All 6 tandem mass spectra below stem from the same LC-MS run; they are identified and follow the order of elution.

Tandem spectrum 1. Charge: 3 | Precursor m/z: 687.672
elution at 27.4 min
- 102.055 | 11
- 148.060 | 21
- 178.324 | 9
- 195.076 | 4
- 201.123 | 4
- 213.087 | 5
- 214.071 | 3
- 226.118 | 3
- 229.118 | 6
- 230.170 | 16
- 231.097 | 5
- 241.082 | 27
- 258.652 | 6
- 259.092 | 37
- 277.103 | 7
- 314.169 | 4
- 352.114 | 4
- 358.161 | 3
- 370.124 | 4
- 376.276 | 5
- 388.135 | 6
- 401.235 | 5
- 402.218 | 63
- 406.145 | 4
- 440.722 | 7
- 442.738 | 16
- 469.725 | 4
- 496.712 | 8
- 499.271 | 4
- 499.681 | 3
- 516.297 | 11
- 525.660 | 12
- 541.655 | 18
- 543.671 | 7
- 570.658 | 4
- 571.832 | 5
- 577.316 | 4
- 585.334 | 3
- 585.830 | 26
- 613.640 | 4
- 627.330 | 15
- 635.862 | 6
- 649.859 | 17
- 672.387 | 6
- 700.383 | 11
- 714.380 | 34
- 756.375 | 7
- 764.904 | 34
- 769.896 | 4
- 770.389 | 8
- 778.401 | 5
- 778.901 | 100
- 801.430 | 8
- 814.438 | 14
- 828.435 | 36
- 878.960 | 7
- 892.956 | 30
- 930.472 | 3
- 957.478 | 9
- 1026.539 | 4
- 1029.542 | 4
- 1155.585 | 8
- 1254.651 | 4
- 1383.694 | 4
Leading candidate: (+229.16)-GN(+0.98)PQEGK(+229.16)QEEVEEE (probable, 95%)
Modifications: a TMT 6/10/11-plex tag on the N-terminus, deamidation on N2 and a TMT 6/10/11-plex tag on K7 | Bond coverage: 11 of 13
Identified fragments:
- 102.055 | 11 = imm(E)
- 148.060 | 21 = y1
- 178.324 | 9 = unassigned
- 195.076 | 4 = unassigned
- 201.123 | 4 = internal-EV-CO
- 213.087 | 5 = internal-N(+0.98)P
- 214.071 | 3 = unassigned
- 226.118 | 3 = internal-PQ
- 229.118 | 6 = internal-EV
- 230.170 | 16 = whole tag
- 231.097 | 5 = unassigned
- 241.082 | 27 = unassigned
- 258.652 | 6 = unassigned
- 259.092 | 37 = y2-H2O
- 277.103 | 7 = y2
- 314.169 | 4 = unassigned
- 352.114 | 4 = unassigned
- 358.161 | 3 = internal-EEV
- 370.124 | 4 = unassigned
- 376.276 | 5 = unassigned
- 388.135 | 6 = y3-H2O
- 401.235 | 5 = unassigned
- 402.218 | 63 = b2
- 406.145 | 4 = y3
- 440.722 | 7 = unassigned
- 442.738 | 16 = unassigned
- 469.725 | 4 = unassigned
- 496.712 | 8 = unassigned
- 499.271 | 4 = b3
- 499.681 | 3 = unassigned
- 516.297 | 11 = unassigned
- 525.660 | 12 = unassigned
- 541.655 | 18 = unassigned
- 543.671 | 7 = unassigned
- 570.658 | 4 = unassigned
- 571.832 | 5 = unassigned
- 577.316 | 4 = b7-NH3^2
- 585.334 | 3 = unassigned
- 585.830 | 26 = b7^2
- 613.640 | 4 = unassigned
- 627.330 | 15 = b4
- 635.862 | 6 = unassigned
- 649.859 | 17 = b8^2
- 672.387 | 6 = internal-QEGK(+229.16)
- 700.383 | 11 = unassigned
- 714.380 | 34 = b9^2
- 756.375 | 7 = b5
- 764.904 | 34 = unassigned
- 769.896 | 4 = b10-H2O^2
- 770.389 | 8 = b10-NH3^2
- 778.401 | 5 = unassigned
- 778.901 | 100 = b10^2
- 801.430 | 8 = unassigned
- 814.438 | 14 = unassigned
- 828.435 | 36 = b11^2
- 878.960 | 7 = unassigned
- 892.956 | 30 = b12^2
- 930.472 | 3 = unassigned
- 957.478 | 9 = b13^2
- 1026.539 | 4 = unassigned
- 1029.542 | 4 = unassigned
- 1155.585 | 8 = unassigned
- 1254.651 | 4 = unassigned
- 1383.694 | 4 = unassigned

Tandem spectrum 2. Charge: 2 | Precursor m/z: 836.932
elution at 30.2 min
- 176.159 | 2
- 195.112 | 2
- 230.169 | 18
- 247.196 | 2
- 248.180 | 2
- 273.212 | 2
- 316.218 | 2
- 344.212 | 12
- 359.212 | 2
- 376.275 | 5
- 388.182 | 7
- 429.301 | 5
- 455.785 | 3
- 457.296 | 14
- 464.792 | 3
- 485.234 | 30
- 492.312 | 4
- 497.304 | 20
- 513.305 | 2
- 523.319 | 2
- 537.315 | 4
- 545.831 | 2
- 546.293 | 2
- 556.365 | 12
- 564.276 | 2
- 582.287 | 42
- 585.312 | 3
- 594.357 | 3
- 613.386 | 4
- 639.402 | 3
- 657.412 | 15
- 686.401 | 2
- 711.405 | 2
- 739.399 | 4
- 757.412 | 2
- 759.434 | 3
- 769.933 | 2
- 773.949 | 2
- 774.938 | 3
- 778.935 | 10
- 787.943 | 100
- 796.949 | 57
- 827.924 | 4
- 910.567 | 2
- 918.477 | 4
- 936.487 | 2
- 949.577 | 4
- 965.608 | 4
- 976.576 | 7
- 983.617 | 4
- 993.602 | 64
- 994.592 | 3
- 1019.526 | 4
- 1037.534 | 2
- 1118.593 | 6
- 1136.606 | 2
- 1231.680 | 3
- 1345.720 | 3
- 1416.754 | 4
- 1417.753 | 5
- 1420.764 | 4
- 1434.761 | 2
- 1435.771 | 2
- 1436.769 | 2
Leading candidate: (+229.16)-NIVTPRT(+79.97)PPPSQG (confident, 99%)
Modifications: a TMT 6/10/11-plex tag on the N-terminus and phosphorylation on T7 | Bond coverage: 8 of 12
Identified fragments:
- 176.159 | 2 = unassigned
- 195.112 | 2 = internal-PP
- 230.169 | 18 = whole tag
- 247.196 | 2 = unassigned
- 248.180 | 2 = unassigned
- 273.212 | 2 = unassigned
- 316.218 | 2 = a1
- 344.212 | 12 = b1
- 359.212 | 2 = unassigned
- 376.275 | 5 = unassigned
- 388.182 | 7 = y4
- 429.301 | 5 = a2
- 455.785 | 3 = b6^2
- 457.296 | 14 = b2
- 464.792 | 3 = unassigned
- 485.234 | 30 = y5
- 492.312 | 4 = unassigned
- 497.304 | 20 = b7-H3PO4^2
- 513.305 | 2 = unassigned
- 523.319 | 2 = unassigned
- 537.315 | 4 = unassigned
- 545.831 | 2 = b8-H3PO4^2
- 546.293 | 2 = b7^2
- 556.365 | 12 = b3
- 564.276 | 2 = y6-H2O
- 582.287 | 42 = y6
- 585.312 | 3 = unassigned
- 594.357 | 3 = b9-H3PO4^2
- 613.386 | 4 = unassigned
- 639.402 | 3 = b4-H2O
- 657.412 | 15 = b4
- 686.401 | 2 = b11-H3PO4^2
- 711.405 | 2 = unassigned
- 739.399 | 4 = unassigned
- 757.412 | 2 = unassigned
- 759.434 | 3 = unassigned
- 769.933 | 2 = unassigned
- 773.949 | 2 = unassigned
- 774.938 | 3 = unassigned
- 778.935 | 10 = unassigned
- 787.943 | 100 = precursor-H3PO4^2
- 796.949 | 57 = unassigned
- 827.924 | 4 = precursor-H2O^2
- 910.567 | 2 = b6
- 918.477 | 4 = y9-H3PO4
- 936.487 | 2 = unassigned
- 949.577 | 4 = unassigned
- 965.608 | 4 = unassigned
- 976.576 | 7 = unassigned
- 983.617 | 4 = unassigned
- 993.602 | 64 = b7-H3PO4
- 994.592 | 3 = unassigned
- 1019.526 | 4 = y10-H3PO4
- 1037.534 | 2 = unassigned
- 1118.593 | 6 = y11-H3PO4
- 1136.606 | 2 = unassigned
- 1231.680 | 3 = y12-H3PO4
- 1345.720 | 3 = unassigned
- 1416.754 | 4 = unassigned
- 1417.753 | 5 = unassigned
- 1420.764 | 4 = unassigned
- 1434.761 | 2 = unassigned
- 1435.771 | 2 = unassigned
- 1436.769 | 2 = unassigned

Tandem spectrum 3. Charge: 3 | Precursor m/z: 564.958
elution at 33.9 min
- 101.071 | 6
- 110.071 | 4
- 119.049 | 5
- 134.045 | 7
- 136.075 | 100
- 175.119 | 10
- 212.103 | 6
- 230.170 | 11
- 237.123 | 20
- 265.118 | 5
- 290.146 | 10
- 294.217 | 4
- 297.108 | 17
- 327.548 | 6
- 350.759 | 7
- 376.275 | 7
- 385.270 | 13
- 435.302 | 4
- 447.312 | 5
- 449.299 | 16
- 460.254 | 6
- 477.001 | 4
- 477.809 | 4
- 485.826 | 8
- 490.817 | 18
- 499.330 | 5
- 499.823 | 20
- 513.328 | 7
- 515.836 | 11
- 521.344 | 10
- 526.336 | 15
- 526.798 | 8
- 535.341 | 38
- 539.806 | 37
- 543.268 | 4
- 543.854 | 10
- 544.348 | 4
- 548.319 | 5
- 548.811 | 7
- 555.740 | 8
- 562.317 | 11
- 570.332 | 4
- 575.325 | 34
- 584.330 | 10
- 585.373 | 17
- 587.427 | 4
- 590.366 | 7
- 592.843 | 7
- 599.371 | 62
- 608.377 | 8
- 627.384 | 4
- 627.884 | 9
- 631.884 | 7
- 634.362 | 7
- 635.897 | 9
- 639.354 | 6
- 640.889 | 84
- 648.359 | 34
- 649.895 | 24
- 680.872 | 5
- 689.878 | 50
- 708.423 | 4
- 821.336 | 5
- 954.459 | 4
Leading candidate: (+229.16)-K(+229.16)IS(+79.97)QTAQTYD (confident, 99%)
Modifications: a TMT 6/10/11-plex tag on the N-terminus, a TMT 6/10/11-plex tag on K1 and phosphorylation on S3 | Bond coverage: 7 of 9
Identified fragments:
- 101.071 | 6 = imm(Q)
- 110.071 | 4 = unassigned
- 119.049 | 5 = unassigned
- 134.045 | 7 = y1
- 136.075 | 100 = imm(Y)
- 175.119 | 10 = unassigned
- 212.103 | 6 = unassigned
- 230.170 | 11 = whole tag
- 237.123 | 20 = internal-TY-CO
- 265.118 | 5 = internal-TY
- 290.146 | 10 = unassigned
- 294.217 | 4 = b1^2
- 297.108 | 17 = y2
- 327.548 | 6 = unassigned
- 350.759 | 7 = b2^2
- 376.275 | 7 = unassigned
- 385.270 | 13 = b3-H3PO4^2
- 435.302 | 4 = unassigned
- 447.312 | 5 = unassigned
- 449.299 | 16 = b4-H3PO4^2
- 460.254 | 6 = unassigned
- 477.001 | 4 = unassigned
- 477.809 | 4 = unassigned
- 485.826 | 8 = unassigned
- 490.817 | 18 = unassigned
- 499.330 | 5 = unassigned
- 499.823 | 20 = b5-H3PO4^2
- 513.328 | 7 = unassigned
- 515.836 | 11 = unassigned
- 521.344 | 10 = unassigned
- 526.336 | 15 = unassigned
- 526.798 | 8 = unassigned
- 535.341 | 38 = b6-H3PO4^2
- 539.806 | 37 = b5-H2O^2
- 543.268 | 4 = unassigned
- 543.854 | 10 = unassigned
- 544.348 | 4 = unassigned
- 548.319 | 5 = unassigned
- 548.811 | 7 = b5^2
- 555.740 | 8 = unassigned
- 562.317 | 11 = unassigned
- 570.332 | 4 = unassigned
- 575.325 | 34 = b6-H2O^2
- 584.330 | 10 = b6^2
- 585.373 | 17 = unassigned
- 587.427 | 4 = b1
- 590.366 | 7 = unassigned
- 592.843 | 7 = unassigned
- 599.371 | 62 = b7-H3PO4^2
- 608.377 | 8 = unassigned
- 627.384 | 4 = unassigned
- 627.884 | 9 = unassigned
- 631.884 | 7 = unassigned
- 634.362 | 7 = unassigned
- 635.897 | 9 = unassigned
- 639.354 | 6 = b7-H2O^2
- 640.889 | 84 = unassigned
- 648.359 | 34 = b7^2
- 649.895 | 24 = b8-H3PO4^2
- 680.872 | 5 = unassigned
- 689.878 | 50 = b8-H2O^2
- 708.423 | 4 = unassigned
- 821.336 | 5 = unassigned
- 954.459 | 4 = unassigned

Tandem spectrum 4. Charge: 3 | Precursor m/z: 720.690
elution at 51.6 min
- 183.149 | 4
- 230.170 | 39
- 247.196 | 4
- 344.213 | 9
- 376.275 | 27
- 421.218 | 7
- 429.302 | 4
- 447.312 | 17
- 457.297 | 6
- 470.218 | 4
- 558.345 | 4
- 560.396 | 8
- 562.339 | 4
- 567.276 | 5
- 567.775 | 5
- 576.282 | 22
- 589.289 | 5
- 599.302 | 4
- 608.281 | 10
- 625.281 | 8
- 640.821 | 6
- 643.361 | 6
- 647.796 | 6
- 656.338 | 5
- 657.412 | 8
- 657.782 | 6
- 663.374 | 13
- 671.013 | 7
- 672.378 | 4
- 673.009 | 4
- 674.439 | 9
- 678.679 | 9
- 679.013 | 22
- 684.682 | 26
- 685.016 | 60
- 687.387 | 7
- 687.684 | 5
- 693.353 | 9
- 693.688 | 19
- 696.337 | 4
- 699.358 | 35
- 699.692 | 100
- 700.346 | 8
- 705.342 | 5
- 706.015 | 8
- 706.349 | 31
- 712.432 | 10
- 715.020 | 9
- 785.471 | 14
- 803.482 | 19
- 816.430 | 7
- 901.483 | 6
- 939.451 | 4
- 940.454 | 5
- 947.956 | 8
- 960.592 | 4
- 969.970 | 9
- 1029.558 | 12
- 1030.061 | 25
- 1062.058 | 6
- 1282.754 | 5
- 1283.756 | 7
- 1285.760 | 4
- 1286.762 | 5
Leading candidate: (+229.16)-NLTEEM(+15.99)AGLDENIAK(+229.16) and a calcium ion in place of two protons (+37.947 Da), position not fixed by the fragments (probable, 90%)
Identified fragments:
- 183.149 | 4 = unassigned
- 230.170 | 39 = whole tag
- 247.196 | 4 = unassigned
- 344.213 | 9 = b1
- 376.275 | 27 = y1
- 421.218 | 7 = unassigned
- 429.302 | 4 = a2
- 447.312 | 17 = y2
- 457.297 | 6 = b2
- 470.218 | 4 = y6-NH3^2
- 558.345 | 4 = b3
- 560.396 | 8 = y3
- 562.339 | 4 = unassigned
- 567.276 | 5 = unassigned
- 567.775 | 5 = unassigned
- 576.282 | 22 = unassigned
- 589.289 | 5 = unassigned
- 599.302 | 4 = y9^2
- 608.281 | 10 = unassigned
- 625.281 | 8 = unassigned
- 640.821 | 6 = unassigned
- 643.361 | 6 = unassigned
- 647.796 | 6 = unassigned
- 656.338 | 5 = unassigned
- 657.412 | 8 = y4-NH3
- 657.782 | 6 = unassigned
- 663.374 | 13 = unassigned
- 671.013 | 7 = unassigned
- 672.378 | 4 = unassigned
- 673.009 | 4 = unassigned
- 674.439 | 9 = y4
- 678.679 | 9 = unassigned
- 679.013 | 22 = unassigned
- 684.682 | 26 = unassigned
- 685.016 | 60 = unassigned
- 687.387 | 7 = b4
- 687.684 | 5 = unassigned
- 693.353 | 9 = unassigned
- 693.688 | 19 = unassigned
- 696.337 | 4 = unassigned
- 699.358 | 35 = precursor-CH4SO^3
- 699.692 | 100 = unassigned
- 700.346 | 8 = unassigned
- 705.342 | 5 = unassigned
- 706.015 | 8 = unassigned
- 706.349 | 31 = unassigned
- 712.432 | 10 = unassigned
- 715.020 | 9 = precursor-NH3^3
- 785.471 | 14 = y5-H2O
- 803.482 | 19 = y5
- 816.430 | 7 = b5
- 901.483 | 6 = unassigned
- 939.451 | 4 = unassigned
- 940.454 | 5 = unassigned
- 947.956 | 8 = unassigned
- 960.592 | 4 = unassigned
- 969.970 | 9 = unassigned
- 1029.558 | 12 = unassigned
- 1030.061 | 25 = unassigned
- 1062.058 | 6 = unassigned
- 1282.754 | 5 = unassigned
- 1283.756 | 7 = unassigned
- 1285.760 | 4 = unassigned
- 1286.762 | 5 = unassigned

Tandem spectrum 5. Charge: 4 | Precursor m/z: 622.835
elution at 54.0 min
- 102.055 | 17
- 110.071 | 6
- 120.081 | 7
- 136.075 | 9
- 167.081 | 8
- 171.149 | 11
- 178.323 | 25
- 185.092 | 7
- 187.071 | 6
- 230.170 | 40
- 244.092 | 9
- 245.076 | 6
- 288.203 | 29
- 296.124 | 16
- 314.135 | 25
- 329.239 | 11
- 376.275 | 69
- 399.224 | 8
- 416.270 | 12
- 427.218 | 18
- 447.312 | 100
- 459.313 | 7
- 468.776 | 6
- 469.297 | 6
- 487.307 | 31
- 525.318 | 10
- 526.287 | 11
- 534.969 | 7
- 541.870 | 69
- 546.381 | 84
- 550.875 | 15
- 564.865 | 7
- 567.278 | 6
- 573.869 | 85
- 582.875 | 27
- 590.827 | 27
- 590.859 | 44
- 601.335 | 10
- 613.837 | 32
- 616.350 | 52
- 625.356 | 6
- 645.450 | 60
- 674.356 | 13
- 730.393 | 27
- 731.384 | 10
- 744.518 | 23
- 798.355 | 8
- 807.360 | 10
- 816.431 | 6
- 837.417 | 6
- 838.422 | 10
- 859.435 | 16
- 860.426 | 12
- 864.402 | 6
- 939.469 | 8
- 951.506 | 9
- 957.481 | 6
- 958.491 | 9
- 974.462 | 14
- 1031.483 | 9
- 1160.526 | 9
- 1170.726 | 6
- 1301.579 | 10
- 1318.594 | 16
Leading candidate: (+229.16)-VSAENEN(+0.98)GEGTPSEIVVVAK(+229.16) (confident, 98%)
Modifications: a TMT 6/10/11-plex tag on the N-terminus, deamidation on N7 and a TMT 6/10/11-plex tag on K20 | Bond coverage: 15 of 19
Identified fragments:
- 102.055 | 17 = imm(E)
- 110.071 | 6 = unassigned
- 120.081 | 7 = unassigned
- 136.075 | 9 = unassigned
- 167.081 | 8 = internal-PS-H2O
- 171.149 | 11 = unassigned
- 178.323 | 25 = unassigned
- 185.092 | 7 = internal-PS
- 187.071 | 6 = internal-GE
- 230.170 | 40 = whole tag
- 244.092 | 9 = internal-EN
- 245.076 | 6 = internal-EN(+0.98)
- 288.203 | 29 = unassigned
- 296.124 | 16 = internal-PSE-H2O
- 314.135 | 25 = internal-PSE
- 329.239 | 11 = b1
- 376.275 | 69 = y1
- 399.224 | 8 = unassigned
- 416.270 | 12 = b2
- 427.218 | 18 = internal-PSEI
- 447.312 | 100 = y2
- 459.313 | 7 = a3
- 468.776 | 6 = unassigned
- 469.297 | 6 = b3-H2O
- 487.307 | 31 = b3
- 525.318 | 10 = unassigned
- 526.287 | 11 = internal-PSEIV
- 534.969 | 7 = unassigned
- 541.870 | 69 = unassigned
- 546.381 | 84 = y3
- 550.875 | 15 = unassigned
- 564.865 | 7 = unassigned
- 567.278 | 6 = unassigned
- 573.869 | 85 = unassigned
- 582.875 | 27 = unassigned
- 590.827 | 27 = unassigned
- 590.859 | 44 = unassigned
- 601.335 | 10 = unassigned
- 613.837 | 32 = unassigned
- 616.350 | 52 = b4
- 625.356 | 6 = internal-PSEIVV
- 645.450 | 60 = y4
- 674.356 | 13 = unassigned
- 730.393 | 27 = b5
- 731.384 | 10 = unassigned
- 744.518 | 23 = y5
- 798.355 | 8 = unassigned
- 807.360 | 10 = unassigned
- 816.431 | 6 = unassigned
- 837.417 | 6 = unassigned
- 838.422 | 10 = unassigned
- 859.435 | 16 = b6
- 860.426 | 12 = unassigned
- 864.402 | 6 = unassigned
- 939.469 | 8 = unassigned
- 951.506 | 9 = unassigned
- 957.481 | 6 = unassigned
- 958.491 | 9 = unassigned
- 974.462 | 14 = b7
- 1031.483 | 9 = b8
- 1160.526 | 9 = b9
- 1170.726 | 6 = y9
- 1301.579 | 10 = b11-NH3
- 1318.594 | 16 = b11

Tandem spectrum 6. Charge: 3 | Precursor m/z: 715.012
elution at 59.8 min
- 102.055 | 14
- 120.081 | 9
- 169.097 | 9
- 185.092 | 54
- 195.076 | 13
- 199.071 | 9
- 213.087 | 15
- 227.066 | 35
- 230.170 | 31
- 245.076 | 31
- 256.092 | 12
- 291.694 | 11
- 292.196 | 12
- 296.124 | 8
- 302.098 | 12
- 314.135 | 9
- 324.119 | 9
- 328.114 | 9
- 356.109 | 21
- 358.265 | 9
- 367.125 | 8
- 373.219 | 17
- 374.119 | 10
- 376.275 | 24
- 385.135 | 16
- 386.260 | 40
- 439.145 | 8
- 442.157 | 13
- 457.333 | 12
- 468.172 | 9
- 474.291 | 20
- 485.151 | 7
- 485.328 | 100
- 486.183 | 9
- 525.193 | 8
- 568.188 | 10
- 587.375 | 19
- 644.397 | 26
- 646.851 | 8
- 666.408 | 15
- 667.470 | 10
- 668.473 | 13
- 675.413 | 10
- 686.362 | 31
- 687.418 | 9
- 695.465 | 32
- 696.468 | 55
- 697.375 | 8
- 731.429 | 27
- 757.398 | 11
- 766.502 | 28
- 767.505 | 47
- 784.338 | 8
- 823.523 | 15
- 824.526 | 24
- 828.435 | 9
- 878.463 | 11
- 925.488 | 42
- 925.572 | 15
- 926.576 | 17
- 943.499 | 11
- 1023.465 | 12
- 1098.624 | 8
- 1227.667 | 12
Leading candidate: (+229.16)-PFLGSM(+15.99)NQPAAPFS(+79.97)PTR (confident, 98%)
Modifications: a TMT 6/10/11-plex tag on the N-terminus, oxidation on M6 and phosphorylation on S14 | Bond coverage: 8 of 16
Identified fragments:
- 102.055 | 14 = unassigned
- 120.081 | 9 = imm(F)
- 169.097 | 9 = unassigned
- 185.092 | 54 = unassigned
- 195.076 | 13 = unassigned
- 199.071 | 9 = unassigned
- 213.087 | 15 = unassigned
- 227.066 | 35 = unassigned
- 230.170 | 31 = whole tag
- 245.076 | 31 = unassigned
- 256.092 | 12 = unassigned
- 291.694 | 11 = unassigned
- 292.196 | 12 = unassigned
- 296.124 | 8 = unassigned
- 302.098 | 12 = unassigned
- 314.135 | 9 = unassigned
- 324.119 | 9 = unassigned
- 328.114 | 9 = unassigned
- 356.109 | 21 = unassigned
- 358.265 | 9 = unassigned
- 367.125 | 8 = unassigned
- 373.219 | 17 = y3
- 374.119 | 10 = unassigned
- 376.275 | 24 = unassigned
- 385.135 | 16 = unassigned
- 386.260 | 40 = unassigned
- 439.145 | 8 = unassigned
- 442.157 | 13 = unassigned
- 457.333 | 12 = unassigned
- 468.172 | 9 = unassigned
- 474.291 | 20 = b2
- 485.151 | 7 = unassigned
- 485.328 | 100 = unassigned
- 486.183 | 9 = unassigned
- 525.193 | 8 = unassigned
- 568.188 | 10 = unassigned
- 587.375 | 19 = b3
- 644.397 | 26 = b4
- 646.851 | 8 = unassigned
- 666.408 | 15 = unassigned
- 667.470 | 10 = unassigned
- 668.473 | 13 = unassigned
- 675.413 | 10 = unassigned
- 686.362 | 31 = y6-H3PO4
- 687.418 | 9 = unassigned
- 695.465 | 32 = unassigned
- 696.468 | 55 = unassigned
- 697.375 | 8 = unassigned
- 731.429 | 27 = b5
- 757.398 | 11 = y7-H3PO4
- 766.502 | 28 = unassigned
- 767.505 | 47 = unassigned
- 784.338 | 8 = y6
- 823.523 | 15 = unassigned
- 824.526 | 24 = unassigned
- 828.435 | 9 = y8-H3PO4
- 878.463 | 11 = b6
- 925.488 | 42 = y9-H3PO4
- 925.572 | 15 = unassigned
- 926.576 | 17 = unassigned
- 943.499 | 11 = unassigned
- 1023.465 | 12 = y9
- 1098.624 | 8 = unassigned
- 1227.667 | 12 = unassigned

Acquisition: Species: Mus musculus. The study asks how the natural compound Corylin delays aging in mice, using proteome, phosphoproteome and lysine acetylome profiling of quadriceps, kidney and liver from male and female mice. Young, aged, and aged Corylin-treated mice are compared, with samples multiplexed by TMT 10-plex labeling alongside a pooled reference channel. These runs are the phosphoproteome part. Proteins were cut into peptides with trypsin. The spectra were recorded on Orbitrap Fusion Lumos.